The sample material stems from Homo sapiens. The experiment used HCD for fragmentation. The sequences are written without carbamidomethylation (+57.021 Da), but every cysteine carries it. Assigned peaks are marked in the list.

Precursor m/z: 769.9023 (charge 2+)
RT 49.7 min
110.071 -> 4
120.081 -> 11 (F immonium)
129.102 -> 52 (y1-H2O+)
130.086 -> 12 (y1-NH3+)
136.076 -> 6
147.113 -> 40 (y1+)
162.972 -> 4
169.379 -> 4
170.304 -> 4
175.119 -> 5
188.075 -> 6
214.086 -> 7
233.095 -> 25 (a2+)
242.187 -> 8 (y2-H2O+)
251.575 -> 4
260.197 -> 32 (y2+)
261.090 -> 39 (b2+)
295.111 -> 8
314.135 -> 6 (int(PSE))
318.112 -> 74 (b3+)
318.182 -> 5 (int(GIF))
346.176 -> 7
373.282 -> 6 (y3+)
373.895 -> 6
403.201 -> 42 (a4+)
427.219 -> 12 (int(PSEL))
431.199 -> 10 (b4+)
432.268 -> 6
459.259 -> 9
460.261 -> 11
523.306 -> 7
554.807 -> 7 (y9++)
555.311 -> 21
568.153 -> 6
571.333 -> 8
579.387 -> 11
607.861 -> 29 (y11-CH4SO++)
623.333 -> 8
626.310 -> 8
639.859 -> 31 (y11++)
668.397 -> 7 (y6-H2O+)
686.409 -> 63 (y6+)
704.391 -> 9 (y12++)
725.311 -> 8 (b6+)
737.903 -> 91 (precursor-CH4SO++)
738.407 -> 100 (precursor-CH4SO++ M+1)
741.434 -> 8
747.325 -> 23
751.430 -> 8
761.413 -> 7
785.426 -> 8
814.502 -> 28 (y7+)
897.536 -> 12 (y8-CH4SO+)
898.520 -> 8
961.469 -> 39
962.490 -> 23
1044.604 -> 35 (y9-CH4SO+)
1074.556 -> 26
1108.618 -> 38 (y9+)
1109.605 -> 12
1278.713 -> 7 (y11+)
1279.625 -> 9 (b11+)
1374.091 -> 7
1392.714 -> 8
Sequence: MEGIFM(+15.99)KPSELLK - very high
Mods: oxidation on M6
Elemental formula: C69H115N15O20S2
Calculated mass: 1537.7884 Da
Precursor error: +1.1 ppm
Intensity explained: 72%
Protein match: Stromal cell-derived factor 2 (SDF2, Q99470)
Residues: 191-203
Precursor neutral mass: 1537.790 Da
Order not shown by the fragments: F5-M6, P8-E10